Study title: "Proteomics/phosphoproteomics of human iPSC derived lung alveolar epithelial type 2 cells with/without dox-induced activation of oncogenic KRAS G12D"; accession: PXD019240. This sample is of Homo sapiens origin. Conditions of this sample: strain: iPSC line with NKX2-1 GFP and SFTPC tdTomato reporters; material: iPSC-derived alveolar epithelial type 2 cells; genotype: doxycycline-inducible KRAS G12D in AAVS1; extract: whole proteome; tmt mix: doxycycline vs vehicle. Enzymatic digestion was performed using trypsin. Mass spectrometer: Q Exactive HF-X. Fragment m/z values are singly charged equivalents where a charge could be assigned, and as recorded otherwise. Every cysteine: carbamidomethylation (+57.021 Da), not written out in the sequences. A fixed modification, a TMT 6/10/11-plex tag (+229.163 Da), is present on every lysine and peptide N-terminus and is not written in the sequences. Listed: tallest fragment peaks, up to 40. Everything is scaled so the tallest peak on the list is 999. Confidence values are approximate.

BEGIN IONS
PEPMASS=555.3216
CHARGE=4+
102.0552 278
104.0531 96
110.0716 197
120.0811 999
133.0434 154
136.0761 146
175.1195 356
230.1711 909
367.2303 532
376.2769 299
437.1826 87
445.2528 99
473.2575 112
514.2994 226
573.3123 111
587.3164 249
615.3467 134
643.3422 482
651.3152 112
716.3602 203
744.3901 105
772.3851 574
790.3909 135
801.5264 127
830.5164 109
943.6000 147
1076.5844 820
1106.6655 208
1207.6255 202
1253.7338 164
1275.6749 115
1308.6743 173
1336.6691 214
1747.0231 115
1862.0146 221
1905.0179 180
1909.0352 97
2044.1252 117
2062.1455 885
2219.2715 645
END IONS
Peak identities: 376.2769 y1, 1275.6749 y9, 473.2575 b2, 830.5164 b3, 943.6000 b4, 1106.6655 b5, 1253.7338 b6, 104.0531 M immonium, 120.0811 F immonium, 136.0761 Y immonium, 230.1711 cleaved tag
Interpretation: QDKIYFMAGSSRK (0.99)
Modified residues: only the fixed ones | Molecular formula: C91[13C]12H167N22[15N]3O26S | Theoretical neutral mass: 2217.2548 Da | Explained intensity: 30% | Bonds covered: 6 of 12 | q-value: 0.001